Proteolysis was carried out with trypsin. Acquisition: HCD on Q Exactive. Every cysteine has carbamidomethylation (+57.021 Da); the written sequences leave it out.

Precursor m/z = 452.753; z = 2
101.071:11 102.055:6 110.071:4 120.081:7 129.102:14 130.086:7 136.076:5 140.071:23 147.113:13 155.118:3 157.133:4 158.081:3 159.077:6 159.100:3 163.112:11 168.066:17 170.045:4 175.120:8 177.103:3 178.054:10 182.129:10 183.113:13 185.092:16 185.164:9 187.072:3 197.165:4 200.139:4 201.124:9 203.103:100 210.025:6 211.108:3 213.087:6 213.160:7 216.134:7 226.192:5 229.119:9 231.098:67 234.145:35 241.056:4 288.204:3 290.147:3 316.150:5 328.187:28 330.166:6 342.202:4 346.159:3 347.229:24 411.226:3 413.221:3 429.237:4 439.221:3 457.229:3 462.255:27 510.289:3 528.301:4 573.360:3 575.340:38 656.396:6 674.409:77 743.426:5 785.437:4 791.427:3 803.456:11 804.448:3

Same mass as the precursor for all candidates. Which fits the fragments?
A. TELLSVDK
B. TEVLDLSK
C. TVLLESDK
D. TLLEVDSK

The answer is B.

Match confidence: near certain, 99%
Assignments: 147.113 (y1+), 234.145 (y2+), 347.229 (y3+), 462.255 (y4+), 575.340 (y5+), 674.409 (y6+), 803.456 (y7+), 231.098 (b2+), 330.166 (b3+), 129.102 (y1-H2O+), 130.086 (y1-NH3+), 216.134 (y2-H2O+), 656.396 (y6-H2O+), 785.437 (y7-H2O+), 213.087 (b2-H2O+), 203.103 (a2+), 183.113 (internal-LS-H2O), 185.164 (internal-VL-CO), 201.124 (internal-LS), 211.108 (internal-EV-H2O), 213.160 (internal-VL), 229.119 (internal-EV), 316.150 (internal-DLS), 328.187 (internal-VLD), 342.202 (internal-EVL), 429.237 (internal-LDLS), 457.229 (internal-EVLD), 102.055 (immonium E)